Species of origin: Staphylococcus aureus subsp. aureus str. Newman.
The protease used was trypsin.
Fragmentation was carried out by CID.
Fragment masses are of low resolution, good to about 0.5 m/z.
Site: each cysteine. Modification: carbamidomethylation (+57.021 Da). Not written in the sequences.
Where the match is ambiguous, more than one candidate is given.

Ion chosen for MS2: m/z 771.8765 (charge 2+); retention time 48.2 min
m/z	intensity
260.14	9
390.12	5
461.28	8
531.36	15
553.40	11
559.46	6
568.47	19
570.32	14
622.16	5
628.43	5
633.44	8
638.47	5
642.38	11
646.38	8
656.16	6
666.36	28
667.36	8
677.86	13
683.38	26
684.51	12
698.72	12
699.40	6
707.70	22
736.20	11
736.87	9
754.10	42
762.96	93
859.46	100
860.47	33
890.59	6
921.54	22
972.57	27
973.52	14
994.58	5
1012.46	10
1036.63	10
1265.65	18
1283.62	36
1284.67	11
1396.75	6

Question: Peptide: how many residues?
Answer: Residues: 12.

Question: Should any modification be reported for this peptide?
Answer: Negative.

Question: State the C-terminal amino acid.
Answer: The residue is lysine (K).

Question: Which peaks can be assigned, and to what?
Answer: y2 = 260.14 | y4 = 531.36 | y5 = 646.38 | y7 = 921.54 | y7++ = 461.28 | y8 = 1036.63 | y9++ = 568.47 | y11++ = 707.70 | b5 = 622.16 | b8 = 1012.46 | b10 = 1283.62 | b10++ = 642.38 | y5-H2O = 628.43 | y9-H2O++ = 559.46 | b3-H2O = 390.12 | b8-H2O = 994.58 | b10-H2O = 1265.65 | precursor-H2O++ = 762.96 | b10 M+1 = 1284.67

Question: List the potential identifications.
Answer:
  EYDVDFKDRDIK (confidence 99%)